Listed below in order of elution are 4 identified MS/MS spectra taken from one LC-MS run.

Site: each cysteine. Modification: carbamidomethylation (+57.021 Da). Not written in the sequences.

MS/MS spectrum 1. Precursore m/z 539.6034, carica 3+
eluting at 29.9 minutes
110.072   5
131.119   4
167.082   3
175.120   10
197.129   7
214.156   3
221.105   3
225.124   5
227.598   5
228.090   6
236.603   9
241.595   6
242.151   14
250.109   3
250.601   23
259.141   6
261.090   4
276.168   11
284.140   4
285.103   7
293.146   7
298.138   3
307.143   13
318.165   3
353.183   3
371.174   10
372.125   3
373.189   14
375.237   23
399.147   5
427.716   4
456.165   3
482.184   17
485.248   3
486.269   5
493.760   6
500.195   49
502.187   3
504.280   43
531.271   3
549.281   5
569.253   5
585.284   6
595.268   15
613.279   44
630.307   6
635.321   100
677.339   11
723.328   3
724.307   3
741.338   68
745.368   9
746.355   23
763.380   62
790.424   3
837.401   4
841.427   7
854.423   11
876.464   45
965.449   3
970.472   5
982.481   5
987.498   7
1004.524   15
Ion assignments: 175.12 -> y1, 276.17 -> y2, 375.24 -> y3, 504.28 -> y4, 635.32 -> y5, 318.17 -> y5²⁺, 763.38 -> y6, 876.46 -> y7, 1004.52 -> y8, 285.10 -> b2, 399.15 -> b3, 500.20 -> b4, 250.60 -> b4²⁺, 613.28 -> b5, 307.14 -> b5²⁺, 741.34 -> b6, 371.17 -> b6²⁺, 854.42 -> b7, 427.72 -> b7²⁺, 982.48 -> b8, 259.14 -> y2-NH3, 486.27 -> y4-H2O, 745.37 -> y6-H2O, 746.36 -> y6-NH3, 373.19 -> y6-H2O²⁺, 987.50 -> y8-NH3, 493.76 -> y8-H2O²⁺, 221.11 -> b2-CH4SO, 482.18 -> b4-H2O, 241.60 -> b4-H2O²⁺, 549.28 -> b5-CH4SO, 595.27 -> b5-H2O, 298.14 -> b5-H2O²⁺, 677.34 -> b6-CH4SO, 723.33 -> b6-H2O, 724.31 -> b6-NH3, 790.42 -> b7-CH4SO, 837.40 -> b7-NH3, 965.45 -> b8-NH3, 585.28 -> a5, 214.16 -> internal-LQ-CO, 242.15 -> internal-LQ, 261.09 -> internal-ME, 110.07 -> imm. H
What it could be:
* HM(ox)NTLQLQMEVTR [very high, 99%]
Elemental formula: C66H113N21O22S2
Explained intensity: 89%
Residues the ladder does not order: H1-M2

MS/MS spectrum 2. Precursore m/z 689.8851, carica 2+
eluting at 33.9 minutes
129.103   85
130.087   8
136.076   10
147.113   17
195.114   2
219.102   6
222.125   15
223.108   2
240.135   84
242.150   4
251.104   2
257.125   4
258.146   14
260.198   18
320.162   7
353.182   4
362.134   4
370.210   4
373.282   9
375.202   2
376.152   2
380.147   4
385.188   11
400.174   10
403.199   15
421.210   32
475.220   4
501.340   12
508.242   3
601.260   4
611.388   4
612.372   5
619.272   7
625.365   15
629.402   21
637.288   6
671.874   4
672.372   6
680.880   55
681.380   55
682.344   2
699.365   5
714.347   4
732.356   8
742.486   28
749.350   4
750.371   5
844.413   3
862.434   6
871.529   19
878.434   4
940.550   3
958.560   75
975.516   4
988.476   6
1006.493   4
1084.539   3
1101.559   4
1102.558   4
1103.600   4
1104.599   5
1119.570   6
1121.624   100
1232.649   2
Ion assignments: 147.11 -> y1, 260.20 -> y2, 373.28 -> y3, 501.34 -> y4, 629.40 -> y5, 742.49 -> y6, 871.53 -> y7, 958.56 -> y8, 1121.62 -> y9, 625.37 -> y10²⁺, 258.15 -> b2, 421.21 -> b3, 508.24 -> b4, 637.29 -> b5, 750.37 -> b6, 878.43 -> b7, 1006.49 -> b8, 1119.57 -> b9, 1232.65 -> b10, 129.10 -> y1-H2O, 130.09 -> y1-NH3, 612.37 -> y5-NH3, 940.55 -> y8-H2O, 1104.60 -> y9-NH3, 240.14 -> b2-H2O, 403.20 -> b3-H2O, 619.27 -> b5-H2O, 732.36 -> b6-H2O, 988.48 -> b8-H2O, 1101.56 -> b9-H2O, 680.88 -> parent-H2O²⁺, 223.11 -> internal-YS-CO, 242.15 -> internal-IQ, 251.10 -> internal-YS, 257.13 -> internal-QQ, 362.13 -> internal-YSE-H2O, 370.21 -> internal-IQQ, 380.15 -> internal-YSE, 136.08 -> imm. Y, 681.38 -> parent-H2O²⁺ isotope, 1102.56 -> b9-H2O isotope
What it could be:
* EKYSEIQQLLK [very high, 99%]
Elemental formula: C62H103N15O20
Explained intensity: 87%
Residues the ladder does not order: none

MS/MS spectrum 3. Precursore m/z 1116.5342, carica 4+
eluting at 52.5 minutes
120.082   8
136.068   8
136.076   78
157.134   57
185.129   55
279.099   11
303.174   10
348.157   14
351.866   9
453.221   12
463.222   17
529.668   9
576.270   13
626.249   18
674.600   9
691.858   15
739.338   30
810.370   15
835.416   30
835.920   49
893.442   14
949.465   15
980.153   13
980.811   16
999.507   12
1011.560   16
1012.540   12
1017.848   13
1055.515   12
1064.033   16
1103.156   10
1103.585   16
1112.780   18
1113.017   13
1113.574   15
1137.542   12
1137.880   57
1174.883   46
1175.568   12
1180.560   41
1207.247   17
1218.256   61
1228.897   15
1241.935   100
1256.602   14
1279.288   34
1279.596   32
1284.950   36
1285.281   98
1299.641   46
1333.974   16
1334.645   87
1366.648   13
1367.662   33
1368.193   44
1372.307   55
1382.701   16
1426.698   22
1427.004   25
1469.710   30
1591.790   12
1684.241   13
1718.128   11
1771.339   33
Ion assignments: 1012.54 -> y8, 1382.70 -> y11, 691.86 -> y11²⁺, 835.92 -> y14²⁺, 893.44 -> y15²⁺, 999.51 -> y17²⁺, 1064.03 -> y18²⁺, 1113.57 -> y19²⁺, 1299.64 -> y23²⁺, 1368.19 -> y24²⁺, 1137.88 -> y30³⁺, 1285.28 -> y34³⁺, 1427.00 -> y37³⁺, 185.13 -> b2, 463.22 -> b4, 739.34 -> b6, 810.37 -> b7, 1055.52 -> y18-NH3²⁺, 157.13 -> a2, 348.16 -> internal-FEA, 120.08 -> imm. F, 136.08 -> imm. Y
What it could be:
* ALYDFEALEDDELGFHSGEVVEVLDSSNPSWWTGRLHN(deam)K [high, 90%]
Elemental formula: C200H288N50O67
Explained intensity: 41%
Residues the ladder does not order: A1-L2, Y3-D4, L8-E9, D10-F15, S17-V20, V23-L24, S26-N28, P29-W31, W32-K39

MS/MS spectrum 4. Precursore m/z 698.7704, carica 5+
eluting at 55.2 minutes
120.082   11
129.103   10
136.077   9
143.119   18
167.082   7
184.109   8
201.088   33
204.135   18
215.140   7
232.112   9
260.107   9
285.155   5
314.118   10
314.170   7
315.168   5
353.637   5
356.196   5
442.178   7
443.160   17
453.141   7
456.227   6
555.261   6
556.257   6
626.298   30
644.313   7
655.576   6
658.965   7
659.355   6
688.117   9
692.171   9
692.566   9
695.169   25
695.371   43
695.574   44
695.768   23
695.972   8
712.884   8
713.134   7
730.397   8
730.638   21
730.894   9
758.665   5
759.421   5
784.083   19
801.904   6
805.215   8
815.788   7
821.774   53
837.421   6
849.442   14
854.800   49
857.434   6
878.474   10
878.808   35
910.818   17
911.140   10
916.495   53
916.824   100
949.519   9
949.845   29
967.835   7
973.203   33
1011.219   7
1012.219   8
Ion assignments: 204.14 -> y2, 784.08 -> y20³⁺, 821.77 -> y21³⁺, 854.80 -> y22³⁺, 878.47 -> y23³⁺, 916.50 -> y24³⁺, 949.52 -> y25³⁺, 973.20 -> y26³⁺, 260.11 -> b2, 644.31 -> b6, 857.43 -> b8, 129.10 -> y1-H2O, 315.17 -> y3-H2O, 314.12 -> b3-NH3, 442.18 -> b4-H2O, 443.16 -> b4-NH3, 555.26 -> b5-H2O, 556.26 -> b5-NH3, 626.30 -> b6-H2O, 232.11 -> a2, 695.17 -> parent-H2O⁵⁺, 695.37 -> parent-NH3⁵⁺, 201.09 -> internal-AE, 215.14 -> internal-LT, 356.20 -> internal-AVNA, 120.08 -> imm. F, 695.57 -> parent-NH3⁵⁺ isotope, 916.82 -> y24³⁺ isotope
What it could be:
* QMAEIAVNAVLTVADMERRDVDFELIKVEGK [high, 90%]
Elemental formula: C151H253N41O49S2
Explained intensity: 63%
Residues the ladder does not order: Q1-M2, A3-I5, T12-E29, G30-K31

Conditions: The sample material stems from Homo sapiens. For digestion, trypsin was used. Fragmentation = HCD.